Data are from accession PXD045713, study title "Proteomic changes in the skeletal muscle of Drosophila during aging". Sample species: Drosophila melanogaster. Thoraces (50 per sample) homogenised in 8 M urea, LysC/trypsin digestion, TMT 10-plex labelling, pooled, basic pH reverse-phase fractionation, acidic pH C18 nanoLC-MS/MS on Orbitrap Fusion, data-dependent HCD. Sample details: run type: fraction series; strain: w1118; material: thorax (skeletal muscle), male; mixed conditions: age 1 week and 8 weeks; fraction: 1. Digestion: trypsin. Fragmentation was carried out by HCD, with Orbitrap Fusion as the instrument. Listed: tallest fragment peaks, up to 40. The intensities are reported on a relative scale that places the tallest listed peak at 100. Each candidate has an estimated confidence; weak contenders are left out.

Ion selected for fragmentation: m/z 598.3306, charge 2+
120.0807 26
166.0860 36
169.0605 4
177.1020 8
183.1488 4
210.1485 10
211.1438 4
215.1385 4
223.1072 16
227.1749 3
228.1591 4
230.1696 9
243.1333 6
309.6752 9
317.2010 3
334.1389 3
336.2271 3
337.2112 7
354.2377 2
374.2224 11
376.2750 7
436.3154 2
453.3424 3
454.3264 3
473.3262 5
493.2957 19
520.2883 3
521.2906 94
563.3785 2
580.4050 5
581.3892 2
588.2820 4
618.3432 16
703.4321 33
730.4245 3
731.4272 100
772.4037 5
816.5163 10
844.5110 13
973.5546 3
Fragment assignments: 166.0860: y1 +F, 223.1072: y2 +G, 317.2010: b1 +(tmt)-S, 374.2224: b2 +G, 521.2906: b3 +F, 618.3432: b4 +P, 731.4272: b5 +L, 844.5110: b6 +I, 973.5546: b7 +E, 334.1389: y3-H2O, 493.2957: a3, 703.4321: a5, 816.5163: a6, 183.1488: int PL-CO, 211.1438: int PL, 215.1385: int IE-CO, 227.1749: int LI, 243.1333: int IE, 120.0807: immonium F, 230.1696: whole tag
Suggested sequence: (tmt)-SGFPLIEGF
Confidence: 99%
Calculated monoisotopic mass: 1194.6488 Da
Explained intensity: 82%
Bonds covered: 8 of 8
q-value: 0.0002
Neutral mass: 1194.647 Da